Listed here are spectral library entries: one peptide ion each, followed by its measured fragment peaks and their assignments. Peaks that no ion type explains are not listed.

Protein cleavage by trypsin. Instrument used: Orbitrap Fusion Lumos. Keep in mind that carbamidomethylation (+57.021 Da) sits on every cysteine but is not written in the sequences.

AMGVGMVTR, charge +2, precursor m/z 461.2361
104.053	34	imm(M)
129.103	99	GV-CO internal
157.097	16	GV internal
173.129	16	VT-CO internal
175.090	277	a2
175.119	79	y1
189.070	33	MG internal
201.124	58	VT internal
203.085	129	b2
214.119	12	GVG internal
259.141	54	y2-NH3
260.107	116	b3
276.166	26	y2
288.139	23	MGV internal
345.160	26	MGVG internal
358.208	18	y3-NH3
375.237	37	y3
506.277	55	y4
546.272	20	y5-NH3
563.297	561	y5
662.365	131	y6
701.374	13	y7-H2O
702.363	38	y7-NH3
719.387	999	y7
850.430	35	y8
Assignment confidence: near certain